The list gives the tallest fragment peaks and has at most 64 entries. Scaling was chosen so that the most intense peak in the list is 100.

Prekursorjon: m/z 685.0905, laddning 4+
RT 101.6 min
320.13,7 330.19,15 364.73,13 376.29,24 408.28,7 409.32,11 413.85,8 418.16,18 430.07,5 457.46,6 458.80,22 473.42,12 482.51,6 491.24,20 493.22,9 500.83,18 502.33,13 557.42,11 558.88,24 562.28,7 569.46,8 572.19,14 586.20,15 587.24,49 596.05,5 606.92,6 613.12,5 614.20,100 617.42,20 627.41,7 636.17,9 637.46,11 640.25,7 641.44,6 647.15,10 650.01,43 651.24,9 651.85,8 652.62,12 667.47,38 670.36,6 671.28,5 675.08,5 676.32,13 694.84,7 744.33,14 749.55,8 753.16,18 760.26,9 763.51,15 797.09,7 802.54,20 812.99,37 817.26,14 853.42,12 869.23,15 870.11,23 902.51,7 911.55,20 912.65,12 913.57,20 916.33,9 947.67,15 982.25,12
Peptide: [+229.1629]-SESGGLGVSMVEYVLSSS[+79.9663]PADK[+229.1629]
Reliability: high, 95%
Modifications: a TMT 6/10/11-plex tag on the N-terminus, phosphorylation on S18 and a TMT 6/10/11-plex tag on K22
Chemical formula: C109[13C]8H192N25[15N]2O43PS
Error: -0.2 ppm
Intensity explained: 35%
Backbone bonds with an ion: 14 of 21
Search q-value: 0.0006
Source protein: Pumilio homolog 2 (PUM2, Q8TB72)
Organism: Homo sapiens
Neutral mass: 2736.333 Da
Assigned peaks: [(330.19, "y4++"), (376.29, "y1"), (408.28, "y6-H3PO4++"), (413.85, "y5++"), (418.16, "a2"), (491.24, "y2"), (500.83, "y7++"), (557.42, "y8++"), (562.28, "y3"), (572.19, "b4-H2O"), (606.92, "y9++"), (617.42, "b11++"), (647.15, "b5"), (753.16, "y11++"), (760.26, "b6"), (763.51, "b13++"), (802.54, "y12++"), (812.99, "b14++"), (817.26, "b7"), (911.55, "y14++"), (916.33, "b8"), (947.67, "b17-H2O++")]

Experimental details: The sample was sourced from Homo sapiens. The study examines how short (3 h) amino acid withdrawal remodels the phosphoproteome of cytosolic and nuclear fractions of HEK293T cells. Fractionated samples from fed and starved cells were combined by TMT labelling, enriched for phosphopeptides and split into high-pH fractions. Experimental condition: strain: HEK293T; material: cells; extract: phosphopeptide enrichment (Fe-NTA); fraction: 6. Proteins were cut into peptides with trypsin. The instrument was Orbitrap Fusion Lumos, and the fragmentation method was CID. MS2 resolution: low (0.5 m/z tolerance).